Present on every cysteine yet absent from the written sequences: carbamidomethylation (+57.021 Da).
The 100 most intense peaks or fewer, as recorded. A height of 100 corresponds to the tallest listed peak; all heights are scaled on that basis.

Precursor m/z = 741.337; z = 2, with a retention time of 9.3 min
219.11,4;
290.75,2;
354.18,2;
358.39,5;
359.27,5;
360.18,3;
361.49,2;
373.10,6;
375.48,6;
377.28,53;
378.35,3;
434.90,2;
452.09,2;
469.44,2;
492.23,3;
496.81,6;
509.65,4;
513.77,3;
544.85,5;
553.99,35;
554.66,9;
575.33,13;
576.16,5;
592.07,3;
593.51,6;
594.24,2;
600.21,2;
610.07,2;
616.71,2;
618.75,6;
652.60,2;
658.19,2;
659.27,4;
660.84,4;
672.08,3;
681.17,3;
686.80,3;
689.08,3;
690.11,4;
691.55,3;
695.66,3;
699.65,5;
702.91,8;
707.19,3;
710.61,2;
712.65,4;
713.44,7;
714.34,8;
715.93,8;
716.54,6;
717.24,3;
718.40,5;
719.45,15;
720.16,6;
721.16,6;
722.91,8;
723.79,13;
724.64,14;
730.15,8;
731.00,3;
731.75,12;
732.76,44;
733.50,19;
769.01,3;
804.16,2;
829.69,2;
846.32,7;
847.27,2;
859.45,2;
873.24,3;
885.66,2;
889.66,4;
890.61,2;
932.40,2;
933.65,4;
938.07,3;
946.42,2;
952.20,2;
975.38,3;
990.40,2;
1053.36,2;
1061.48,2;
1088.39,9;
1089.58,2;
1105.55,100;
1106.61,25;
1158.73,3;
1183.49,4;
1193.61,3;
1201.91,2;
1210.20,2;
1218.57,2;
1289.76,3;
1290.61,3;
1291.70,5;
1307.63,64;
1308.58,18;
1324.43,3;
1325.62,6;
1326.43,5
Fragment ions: 377.28: y3; 492.23: y4; 1106.61: y9; 553.99: y9(2+); 733.50: b6; 889.66: b7; 1105.55: b9; 1307.63: b11; 575.33: y5-H2O; 1218.57: y10-NH3; 732.76: p-H2O(2+); 378.35: y3 iso1; 576.16: y5-H2O iso1; 890.61: b7 iso1; 1308.58: b11 iso1
Leading candidate: FVENQDRTDSDR, firm, 99%
Modifications: none | Formula: C59H92N20O25 | Intensity explained: 51% | Bond coverage: 6 of 11 | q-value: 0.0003 | Observed mass: 1480.659 Da | Residues whose order the peaks leave open: F1-E3, N4-D6, S10-D11

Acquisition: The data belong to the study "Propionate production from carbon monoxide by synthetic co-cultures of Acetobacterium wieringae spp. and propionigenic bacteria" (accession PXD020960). Species listed for the study: Acetobacterium wieringae and Anaerotignum neopropionicum DSM 3847. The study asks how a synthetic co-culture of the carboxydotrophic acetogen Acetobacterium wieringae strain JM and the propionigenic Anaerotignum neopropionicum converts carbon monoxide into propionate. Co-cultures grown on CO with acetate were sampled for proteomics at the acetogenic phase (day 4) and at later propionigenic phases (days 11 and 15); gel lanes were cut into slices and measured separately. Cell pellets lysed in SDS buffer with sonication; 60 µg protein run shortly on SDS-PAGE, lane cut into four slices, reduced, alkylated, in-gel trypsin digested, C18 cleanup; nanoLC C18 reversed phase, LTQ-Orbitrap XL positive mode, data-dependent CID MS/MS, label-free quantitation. Sample details: strain: Acetobacterium wieringae strain JM + Anaerotignum neopropionicum DSM 3847; material: cell pellet; treatment: carbon monoxide with 20 mM acetate; medium: basal medium with 1 mM formate, 0.1 g/L yeast extract, 20 mM acetate, CO/N2/CO2 (50:30:20) headspace; time: day 4; extract: SDS lysate, in-gel trypsin digest; fraction: gel slice 1. Protein cleavage by trypsin. Fragmentation by CID. Fragment masses are of low resolution, good to about 0.5 m/z.